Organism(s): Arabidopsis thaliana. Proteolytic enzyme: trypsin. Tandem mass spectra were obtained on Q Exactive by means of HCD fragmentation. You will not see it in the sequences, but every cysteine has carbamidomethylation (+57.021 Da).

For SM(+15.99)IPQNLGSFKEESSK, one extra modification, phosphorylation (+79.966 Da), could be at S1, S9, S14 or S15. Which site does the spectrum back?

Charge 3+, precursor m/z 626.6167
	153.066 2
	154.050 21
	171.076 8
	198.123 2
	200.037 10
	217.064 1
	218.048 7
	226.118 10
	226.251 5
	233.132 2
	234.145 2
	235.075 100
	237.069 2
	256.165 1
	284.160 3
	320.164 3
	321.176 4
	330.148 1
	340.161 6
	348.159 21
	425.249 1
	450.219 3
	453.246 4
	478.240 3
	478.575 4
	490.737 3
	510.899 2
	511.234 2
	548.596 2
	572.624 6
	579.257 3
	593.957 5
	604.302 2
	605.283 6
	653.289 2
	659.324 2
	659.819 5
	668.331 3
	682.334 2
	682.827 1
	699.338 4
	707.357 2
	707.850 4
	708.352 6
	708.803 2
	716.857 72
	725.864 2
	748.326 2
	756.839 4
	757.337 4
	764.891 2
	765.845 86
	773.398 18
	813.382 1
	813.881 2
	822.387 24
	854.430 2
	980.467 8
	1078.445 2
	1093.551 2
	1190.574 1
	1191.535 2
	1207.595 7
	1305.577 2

The modification is located at S9, i.e. SM(+15.99)IPQNLGS(+79.97)FKEESSK. Modification at S9 explains y3 at 321.176, y4 at 450.219 and y5 at 579.257; modification at S14 does not. y3 at 321.176, y4 at 450.219 and y5 at 579.257 will fit S9 but will not fit S15. The ion evidence from b2 at 235.075, y13++ at 765.845 and y14++ at 822.387 matches a modified S9 and not a modification on S1.

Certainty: almost certain
Peak annotations: 235.075 (b2), 765.845 (y13++), 716.857 (y13-H3PO4++), 822.387 (y14++), 348.159 (b3), 773.398 (y14-H3PO4++), 226.118 (int. PQ), 171.076 (b2-CH4SO), 980.467 (y9-H3PO4), 1207.595 (y11-H3PO4), 605.283 (p-CH4SO+++), 340.161 (int. PQN), 593.957 (p-H3PO4+++), 757.337 (y13-NH3++), 453.246 (int. IPQN), 756.839 (y13-H2O++), 321.176 (y3), 320.164 (a3), 490.737 (y9-H3PO4++), 284.160 (b3-CH4SO), 450.219 (y4), 579.257 (y5), 668.331 (y12-H3PO4++), 1305.577 (y11), 653.289 (y11++), 511.234 (y13+++ M+1), 1093.551 (y10-H3PO4), 234.145 (y2), 854.430 (y7), 198.123 (int. PQ-CO), 510.899 (y13+++), 707.357 (y6), 1078.445 (y9), 604.302 (y11-H3PO4++), 708.803 (y12-NH3++), 548.596 (y14+++), 1191.535 (y10), 813.881 (y14-NH3++), 330.148 (b3-H2O), 217.064 (b2-H2O), 813.382 (y14-H2O++)